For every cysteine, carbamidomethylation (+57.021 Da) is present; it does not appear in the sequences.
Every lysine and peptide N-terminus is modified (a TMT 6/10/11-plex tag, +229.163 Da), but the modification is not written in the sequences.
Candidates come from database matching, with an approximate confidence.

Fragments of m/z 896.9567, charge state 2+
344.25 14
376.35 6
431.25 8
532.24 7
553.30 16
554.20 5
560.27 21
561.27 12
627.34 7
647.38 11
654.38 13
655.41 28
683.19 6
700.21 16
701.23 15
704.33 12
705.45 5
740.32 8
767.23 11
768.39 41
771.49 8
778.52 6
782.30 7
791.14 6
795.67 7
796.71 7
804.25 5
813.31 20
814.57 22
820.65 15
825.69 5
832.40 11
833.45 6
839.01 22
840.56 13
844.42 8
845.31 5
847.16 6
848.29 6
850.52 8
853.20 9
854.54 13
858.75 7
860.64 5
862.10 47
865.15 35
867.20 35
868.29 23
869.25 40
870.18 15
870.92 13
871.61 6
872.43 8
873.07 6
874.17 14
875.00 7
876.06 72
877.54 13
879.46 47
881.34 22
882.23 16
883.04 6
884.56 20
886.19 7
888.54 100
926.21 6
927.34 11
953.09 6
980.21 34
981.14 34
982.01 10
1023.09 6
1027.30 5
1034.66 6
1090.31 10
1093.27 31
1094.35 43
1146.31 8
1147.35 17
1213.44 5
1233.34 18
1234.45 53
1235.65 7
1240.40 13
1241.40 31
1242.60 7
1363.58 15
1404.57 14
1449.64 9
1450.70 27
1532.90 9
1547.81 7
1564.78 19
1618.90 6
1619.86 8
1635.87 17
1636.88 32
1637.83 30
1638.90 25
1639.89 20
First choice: NSESGYILFYQSR
Probability correct: 99%
Also possible: nothing close
PTMs: only the fixed ones
Mass error: -0.3 ppm
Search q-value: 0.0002
Observed mass: 1791.899 Da
Ion assignments: 344.25: b1; 431.25: b2; 532.24: a3; 553.30: y4; 554.20: y4 iso1; 560.27: b3; 647.38: b4; 683.19: y5-NH3; 700.21: y5; 704.33: b5; 705.45: b5 iso1; 813.31: y6; 867.20: b6; 868.29: b6 iso1; 926.21: y7; 980.21: b7; 1093.27: b8; 1146.31: y9; 1233.34: y10; 1240.40: b9; 1449.64: y12

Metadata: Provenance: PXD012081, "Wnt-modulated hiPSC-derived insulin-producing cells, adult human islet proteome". Sample: Homo sapiens. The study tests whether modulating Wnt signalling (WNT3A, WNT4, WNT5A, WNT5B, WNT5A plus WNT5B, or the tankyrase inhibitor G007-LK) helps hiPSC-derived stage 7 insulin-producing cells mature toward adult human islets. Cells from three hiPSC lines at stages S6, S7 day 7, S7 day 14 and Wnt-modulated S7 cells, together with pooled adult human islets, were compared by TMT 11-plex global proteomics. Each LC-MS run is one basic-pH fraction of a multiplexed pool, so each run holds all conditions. Sample conditions: run type: fraction series; material: hiPSC-derived pancreatic endocrine cells and adult pancreatic islets (mixed in TMT pool); extract: basic pH reversed-phase peptide fraction. Digestion protease: trypsin. Instrument and fragmentation method: Orbitrap Fusion, CID. Expect fragment mass errors of up to 0.5 m/z.